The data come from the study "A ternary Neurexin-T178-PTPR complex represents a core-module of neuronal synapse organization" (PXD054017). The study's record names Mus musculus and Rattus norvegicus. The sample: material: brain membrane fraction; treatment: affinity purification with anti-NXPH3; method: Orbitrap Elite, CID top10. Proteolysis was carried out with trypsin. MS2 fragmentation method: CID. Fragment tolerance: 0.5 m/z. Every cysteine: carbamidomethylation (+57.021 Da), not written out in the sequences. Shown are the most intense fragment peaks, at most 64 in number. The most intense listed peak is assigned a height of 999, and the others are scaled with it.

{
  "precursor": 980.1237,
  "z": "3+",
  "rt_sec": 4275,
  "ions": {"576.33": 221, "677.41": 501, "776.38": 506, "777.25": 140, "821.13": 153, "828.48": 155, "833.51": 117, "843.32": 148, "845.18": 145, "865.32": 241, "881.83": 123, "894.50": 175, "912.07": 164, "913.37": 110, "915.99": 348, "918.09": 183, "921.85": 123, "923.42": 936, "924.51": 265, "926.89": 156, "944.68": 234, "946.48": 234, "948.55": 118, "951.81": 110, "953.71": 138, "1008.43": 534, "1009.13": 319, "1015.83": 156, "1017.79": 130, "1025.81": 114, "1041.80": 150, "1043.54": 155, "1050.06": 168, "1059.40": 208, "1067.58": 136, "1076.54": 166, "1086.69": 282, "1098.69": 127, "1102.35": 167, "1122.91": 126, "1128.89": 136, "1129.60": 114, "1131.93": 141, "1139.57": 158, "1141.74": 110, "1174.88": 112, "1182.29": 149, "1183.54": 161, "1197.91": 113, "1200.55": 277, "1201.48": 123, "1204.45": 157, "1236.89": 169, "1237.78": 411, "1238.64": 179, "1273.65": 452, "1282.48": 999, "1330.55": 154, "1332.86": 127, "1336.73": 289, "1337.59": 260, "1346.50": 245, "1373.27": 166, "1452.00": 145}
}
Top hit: YVIPYDGDQSVVDASENYFVTDNVTK (strong, 90%)
Theoretical neutral mass: 2937.3556 Da; Cleavages seen: 9 of 25; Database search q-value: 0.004; Measured neutral mass: 2937.349 Da; Cleavage: one end was not made by the enzyme; Order not shown by the fragments: Y1-I3, P4-Q9, S10-V11, D13-E16, Y18-F19, D22-K26
Peak labels:
576.33  y_5
677.41  y_6
776.38  y_7
777.25  y_7 isotope
918.09  b_17-H2O++
923.42  y_8 or b_8
926.89  b_17++
944.68  y_17++
1008.43  b_18++ or y_18++
1086.69  y_9
1182.29  b_21++
1183.54  y_10-NH3
1200.55  y_10
1201.48  y_10 isotope
1237.78  b_11
1238.64  b_11 isotope
1282.48  y_23++
1336.73  b_12
1337.59  b_12 isotope